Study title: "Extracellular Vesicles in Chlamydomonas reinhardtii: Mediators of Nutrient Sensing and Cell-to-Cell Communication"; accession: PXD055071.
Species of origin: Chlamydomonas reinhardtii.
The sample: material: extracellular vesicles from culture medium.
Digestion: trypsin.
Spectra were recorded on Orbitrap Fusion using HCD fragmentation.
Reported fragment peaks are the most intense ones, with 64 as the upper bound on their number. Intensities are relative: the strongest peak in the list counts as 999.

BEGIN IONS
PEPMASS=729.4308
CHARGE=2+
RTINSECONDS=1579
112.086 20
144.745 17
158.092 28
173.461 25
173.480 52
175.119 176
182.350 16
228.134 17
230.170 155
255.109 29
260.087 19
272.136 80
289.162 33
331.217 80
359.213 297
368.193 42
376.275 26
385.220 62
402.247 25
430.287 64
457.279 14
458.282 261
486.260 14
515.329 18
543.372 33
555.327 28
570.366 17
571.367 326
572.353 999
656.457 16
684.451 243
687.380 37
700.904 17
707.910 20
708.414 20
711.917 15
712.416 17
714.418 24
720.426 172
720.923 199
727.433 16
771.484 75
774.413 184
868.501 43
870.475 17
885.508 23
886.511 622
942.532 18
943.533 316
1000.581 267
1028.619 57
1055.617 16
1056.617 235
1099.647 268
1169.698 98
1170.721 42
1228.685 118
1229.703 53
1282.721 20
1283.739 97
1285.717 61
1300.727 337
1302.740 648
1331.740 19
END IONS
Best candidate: [TMT6plex]-EVLISDGILNR
How sure: very strong, 99%
Modified residues: a TMT 6/10/11-plex tag on the N-terminus
Intensity explained: 77%
Backbone bonds with an ion: 10 of 10
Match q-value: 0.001
Precursor neutral mass: 1456.847 Da
Order not shown by the fragments: none
Ions assigned: 112.09 is Imm-R-NH3, 158.09 is y1-NH3, 175.12 is y1, 228.13 is int. LN, 230.17 is whole tag, 260.09 is int. SDG, 272.14 is y2-NH3, 289.16 is y2, 331.22 is a1, 359.21 is b1, 385.22 is y3-NH3, 402.25 is y3, 430.29 is a2, 458.28 is b2, 515.33 is y4, 543.37 is a3, 555.33 is y5-NH3, 571.37 is b3, 572.35 is y5, 656.46 is a4, 684.45 is b4, 687.38 is y6, 720.43 is prec-H2O²⁺, 720.92 is prec-NH3²⁺, 771.48 is b5, 774.41 is y7, 868.50 is b6-H2O, 870.48 is y8-NH3, 886.51 is b6, 943.53 is b7, 1000.58 is y9, 1028.62 is a8, 1056.62 is b8, 1099.65 is y10, 1169.70 is b9, 1283.74 is b10